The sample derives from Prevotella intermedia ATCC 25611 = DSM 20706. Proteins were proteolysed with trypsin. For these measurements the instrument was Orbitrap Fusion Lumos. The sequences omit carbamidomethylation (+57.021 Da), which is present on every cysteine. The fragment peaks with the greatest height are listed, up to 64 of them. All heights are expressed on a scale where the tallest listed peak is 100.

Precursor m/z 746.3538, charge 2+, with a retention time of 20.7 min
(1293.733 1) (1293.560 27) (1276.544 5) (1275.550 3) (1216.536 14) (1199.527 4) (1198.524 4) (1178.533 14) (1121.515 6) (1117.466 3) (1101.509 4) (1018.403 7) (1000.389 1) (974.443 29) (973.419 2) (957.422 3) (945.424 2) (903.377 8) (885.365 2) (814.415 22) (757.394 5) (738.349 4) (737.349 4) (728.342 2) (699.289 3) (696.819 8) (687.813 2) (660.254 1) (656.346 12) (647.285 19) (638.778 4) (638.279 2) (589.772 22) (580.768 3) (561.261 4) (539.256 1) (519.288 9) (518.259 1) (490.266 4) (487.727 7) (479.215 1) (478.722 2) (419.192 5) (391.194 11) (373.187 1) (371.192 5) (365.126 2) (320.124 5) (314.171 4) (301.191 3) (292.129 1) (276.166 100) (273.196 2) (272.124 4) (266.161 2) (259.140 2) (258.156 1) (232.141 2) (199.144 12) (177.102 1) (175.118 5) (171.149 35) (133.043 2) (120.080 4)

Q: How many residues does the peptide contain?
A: 13 residues.

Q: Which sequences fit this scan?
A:
  VVDGFCGTHKDTR, probability 99%

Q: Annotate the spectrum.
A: y1 at 175.118 | y2 at 276.166 | y3 at 391.194 | y4 at 519.288 | y5 at 656.346 | y6 at 757.394 | y7 at 814.415 | y8 at 974.443 | y8++ at 487.727 | y9 at 1121.515 | y9++ at 561.261 | y10 at 1178.533 | y10++ at 589.772 | y11 at 1293.560 | y11++ at 647.285 | y12++ at 696.819 | b2 at 199.144 | b3 at 314.171 | b4 at 371.192 | b5 at 518.259 | b9 at 973.419 | b10 at 1101.509 | b11 at 1216.536 | y2-H2O at 258.156 | y2-NH3 at 259.140 | y3-H2O at 373.187 | y8-NH3 at 957.422 | y8-H2O++ at 478.722 | y8-NH3++ at 479.215 | y10-H2O++ at 580.768 | y11-H2O at 1275.550 | y11-NH3 at 1276.544 | y11-H2O++ at 638.279 | y12-H2O++ at 687.813 | b11-H2O at 1198.524 | a2 at 171.149 | a5 at 490.266 | a9 at 945.424 | parent-H2O++ at 737.349 | HK internal at 266.161 | VDG internal at 272.124 | DGF internal at 320.124 | GFC internal at 365.126 | VDGF internal at 419.192 | F immonium at 120.080 | C(cam) immonium at 133.043 | b11-H2O 13C at 1199.527